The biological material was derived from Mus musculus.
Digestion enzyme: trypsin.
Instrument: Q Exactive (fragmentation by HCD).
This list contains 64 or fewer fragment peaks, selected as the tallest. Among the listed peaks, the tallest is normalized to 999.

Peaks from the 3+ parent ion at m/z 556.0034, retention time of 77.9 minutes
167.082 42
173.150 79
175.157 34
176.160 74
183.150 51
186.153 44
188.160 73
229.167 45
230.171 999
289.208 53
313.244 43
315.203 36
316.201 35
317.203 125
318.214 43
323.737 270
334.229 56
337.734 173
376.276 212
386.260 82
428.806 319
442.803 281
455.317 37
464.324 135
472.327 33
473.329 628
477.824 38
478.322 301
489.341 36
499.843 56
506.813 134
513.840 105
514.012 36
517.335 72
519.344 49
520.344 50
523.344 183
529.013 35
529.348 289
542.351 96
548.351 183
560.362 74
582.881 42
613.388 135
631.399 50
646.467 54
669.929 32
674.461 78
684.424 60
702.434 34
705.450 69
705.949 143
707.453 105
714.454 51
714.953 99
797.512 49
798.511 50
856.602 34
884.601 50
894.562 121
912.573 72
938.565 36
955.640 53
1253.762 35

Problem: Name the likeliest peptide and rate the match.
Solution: (tmt)-SK(tmt)PLAAS(ph)PK(tmt)
Probability: 99%

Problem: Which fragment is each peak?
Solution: 230.17 [whole tag], 289.21 [a1], 317.20 [b1], 337.73 [b2 2+], 376.28 [y1], 386.26 [b3 2+], 442.80 [b4 2+], 455.32 [y2-H2O], 473.33 [y2], 478.32 [b5 2+], 513.84 [b6 2+], 523.34 [precursor-H3PO4 3+], 542.35 [y3-H3PO4], 548.35 [b7-H3PO4 2+], 613.39 [y4-H3PO4], 646.47 [a2], 674.46 [b2], 684.42 [y5-H3PO4], 797.51 [y6-H3PO4], 798.51 [y6-H3PO4 isotope], 856.60 [a4], 884.60 [b4], 894.56 [y7-H3PO4], 955.64 [b5]

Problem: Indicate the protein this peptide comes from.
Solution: Microtubule-associated protein 1B (Map1b, P14873), residues 2261 to 2269.

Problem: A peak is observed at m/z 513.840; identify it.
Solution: Peak at m/z 513.840, assigned b6 2+: the first 6 residues (SKPLAA), charge 2+.

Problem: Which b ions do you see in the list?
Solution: b1, b2, b3, b4, b5 and b6.